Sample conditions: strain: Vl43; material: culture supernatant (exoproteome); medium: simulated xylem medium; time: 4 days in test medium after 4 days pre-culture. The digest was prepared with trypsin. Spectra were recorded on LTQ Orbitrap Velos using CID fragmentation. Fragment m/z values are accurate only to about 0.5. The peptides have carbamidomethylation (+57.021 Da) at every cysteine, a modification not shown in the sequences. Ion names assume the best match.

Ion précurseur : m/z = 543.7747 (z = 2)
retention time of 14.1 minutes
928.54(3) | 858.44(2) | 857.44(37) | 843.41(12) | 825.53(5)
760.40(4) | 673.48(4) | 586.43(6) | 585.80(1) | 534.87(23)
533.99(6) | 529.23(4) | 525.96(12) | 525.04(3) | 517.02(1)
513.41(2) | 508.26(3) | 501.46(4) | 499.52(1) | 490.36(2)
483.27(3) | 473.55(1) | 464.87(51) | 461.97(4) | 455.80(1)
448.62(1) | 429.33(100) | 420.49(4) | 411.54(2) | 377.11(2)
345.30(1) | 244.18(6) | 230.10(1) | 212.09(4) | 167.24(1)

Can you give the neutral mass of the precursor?
M = (m/z − 1.00728) × 2 = 1085.535 Da.

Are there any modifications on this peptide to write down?
No, nothing to report.

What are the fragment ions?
[(244.18, "y2"), (529.23, "y5"), (586.43, "y6"), (673.48, "y7"), (760.40, "y8"), (857.44, "y9"), (429.33, "y9++"), (928.54, "y10"), (464.87, "y10++"), (508.26, "y11++"), (230.10, "b3"), (843.41, "b10"), (212.09, "b3-H2O"), (483.27, "b6-H2O"), (825.53, "b10-H2O"), (534.87, "precursor-H2O++"), (858.44, "y9 13C")]

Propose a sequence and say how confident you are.
ASAPSSGPSTPK [99%]

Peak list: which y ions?
y2, y5, y6, y7, y8, y9, y10 and y11.

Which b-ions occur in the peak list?
b3 and b10.

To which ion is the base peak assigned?
m/z 429.33 is assigned as y9++, that is, the last 9 residues (PSSGPSTPK), charge 2+.

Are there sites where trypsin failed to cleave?
No missed cleavages.